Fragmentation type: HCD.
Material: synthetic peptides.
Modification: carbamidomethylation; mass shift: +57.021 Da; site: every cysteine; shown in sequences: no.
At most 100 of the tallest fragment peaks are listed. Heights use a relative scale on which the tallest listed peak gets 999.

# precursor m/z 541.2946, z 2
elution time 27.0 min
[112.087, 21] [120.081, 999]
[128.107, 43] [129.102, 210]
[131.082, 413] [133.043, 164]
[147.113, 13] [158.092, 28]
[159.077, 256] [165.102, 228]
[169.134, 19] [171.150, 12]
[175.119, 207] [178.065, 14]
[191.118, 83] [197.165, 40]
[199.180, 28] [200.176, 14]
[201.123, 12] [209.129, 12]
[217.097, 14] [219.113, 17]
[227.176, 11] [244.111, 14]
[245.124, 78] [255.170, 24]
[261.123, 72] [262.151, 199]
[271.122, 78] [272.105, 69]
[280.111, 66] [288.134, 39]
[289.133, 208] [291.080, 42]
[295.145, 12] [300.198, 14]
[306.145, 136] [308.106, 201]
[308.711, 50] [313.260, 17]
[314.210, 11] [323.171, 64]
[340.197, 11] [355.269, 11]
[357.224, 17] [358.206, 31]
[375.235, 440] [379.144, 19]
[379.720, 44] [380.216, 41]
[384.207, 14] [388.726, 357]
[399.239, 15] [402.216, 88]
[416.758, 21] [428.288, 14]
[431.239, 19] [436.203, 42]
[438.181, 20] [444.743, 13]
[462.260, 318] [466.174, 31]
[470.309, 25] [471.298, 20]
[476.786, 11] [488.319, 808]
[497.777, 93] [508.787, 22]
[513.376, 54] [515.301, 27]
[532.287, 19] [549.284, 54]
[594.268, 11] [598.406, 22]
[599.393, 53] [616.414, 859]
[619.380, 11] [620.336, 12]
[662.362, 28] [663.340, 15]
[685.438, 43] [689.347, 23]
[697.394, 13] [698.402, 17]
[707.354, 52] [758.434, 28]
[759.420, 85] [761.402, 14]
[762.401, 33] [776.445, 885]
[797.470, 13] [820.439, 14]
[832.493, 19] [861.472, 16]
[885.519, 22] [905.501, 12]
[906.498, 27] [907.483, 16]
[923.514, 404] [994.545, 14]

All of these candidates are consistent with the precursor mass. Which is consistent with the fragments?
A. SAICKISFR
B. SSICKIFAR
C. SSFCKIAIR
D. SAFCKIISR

D = SAFCKIISR. b and y ions with a match: 7 for A, 4 for B, 4 for C and 18 for D.

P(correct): 99%
Explained peaks: 120.081 (immonium F) | 776.445 (y6) | 616.414 (y5) | 488.319 (y4) | 375.235 (y3) | 131.082 (a2) | 923.514 (y7) | 388.726 (y6^2+) | 462.260 (y7^2+) | 159.077 (b2) | 289.133 (int(CK)) | 175.119 (y1) | 308.106 (int(FC)) | 262.151 (y2) | 133.043 (immonium C(cam)) | 306.145 (b3) | 497.777 (y8^2+) | 402.216 (int(CKI)) | 759.420 (y6-17) | 191.118 (int(AF-28)) | 245.124 (y2-17) | 280.111 (int(FC-28)) | 549.284 (int(FCKI)) | 599.393 (y5-17) | 707.354 (b6) | 308.711 (y5^2+) | 379.720 (y6-18^2+) | 436.203 (int(FCK)) | 380.216 (y6-17^2+) | 288.134 (b3-18) | 466.174 (b4) | 358.206 (y3-17) | 199.180 (int(II-28)) | 758.434 (y6-18) | 158.092 (y1-17) | 515.301 (int(CKII)) | 470.309 (y4-18) | 689.347 (b6-18) | 598.406 (y5-18) | 112.087 (immonium R-17) | 438.181 (a4) | 471.298 (y4-17) | 532.287 (precursor-18^2+) | 379.144 (int(AFC)) | 219.113 (int(AF)) | 357.224 (y3-18) | 300.198 (y5-17^2+) | 994.545 (y8) | 820.439 (b7) | 201.123 (int(IS)) | 905.501 (y7-18) | 227.176 (int(II)) | 314.210 (int(IIS)) | 594.268 (b5) | 355.269 (int(KII))